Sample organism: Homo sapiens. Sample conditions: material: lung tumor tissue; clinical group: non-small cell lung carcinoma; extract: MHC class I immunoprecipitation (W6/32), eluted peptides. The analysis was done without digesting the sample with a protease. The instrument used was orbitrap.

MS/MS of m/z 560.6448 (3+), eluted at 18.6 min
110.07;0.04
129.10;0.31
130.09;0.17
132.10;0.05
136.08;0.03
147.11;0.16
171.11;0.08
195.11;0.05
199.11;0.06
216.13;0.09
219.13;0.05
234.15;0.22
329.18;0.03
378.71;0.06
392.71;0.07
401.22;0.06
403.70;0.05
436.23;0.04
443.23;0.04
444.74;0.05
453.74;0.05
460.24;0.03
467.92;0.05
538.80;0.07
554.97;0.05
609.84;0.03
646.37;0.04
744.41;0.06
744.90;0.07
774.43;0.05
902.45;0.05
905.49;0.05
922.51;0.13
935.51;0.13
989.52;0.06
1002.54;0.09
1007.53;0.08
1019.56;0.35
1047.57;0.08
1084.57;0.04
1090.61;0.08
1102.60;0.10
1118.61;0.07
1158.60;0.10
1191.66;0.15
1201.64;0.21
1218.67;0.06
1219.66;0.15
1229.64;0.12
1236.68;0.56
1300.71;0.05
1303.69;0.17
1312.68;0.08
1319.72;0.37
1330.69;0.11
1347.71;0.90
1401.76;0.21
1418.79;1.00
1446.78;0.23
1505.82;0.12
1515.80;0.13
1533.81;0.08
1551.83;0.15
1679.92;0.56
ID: SNRYERLKATQVSK
Probability correct: 0.99
Modifications: none; Formula: C71H122N24O23; Explained intensity: 60%; Backbone bonds with an ion: 8 of 13; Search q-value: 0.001; Protein match: Gelsolin (GSN, P06396); Protein positions: 232-245; Species: Homo sapiens
Peaks accounted for:
129.10 → y1-H2O
130.09 → y1-NH3
136.08 → Imm-Y
147.11 → y1
216.13 → y2-H2O
234.15 → y2
329.18 → int. TQV
403.70 → b6 2+
460.24 → b7 2+
554.97 → prec-NH3 3+
902.45 → b7-NH3
1047.57 → b8
1090.61 → a9
1118.61 → b9
1191.66 → a10
1201.64 → b10-H2O
1219.66 → b10
1319.72 → a11
1330.69 → b11-NH3
1347.71 → b11
1418.79 → a12
1446.78 → b12
1505.82 → a13
1515.80 → b13-H2O
1533.81 → b13
1679.92 → prec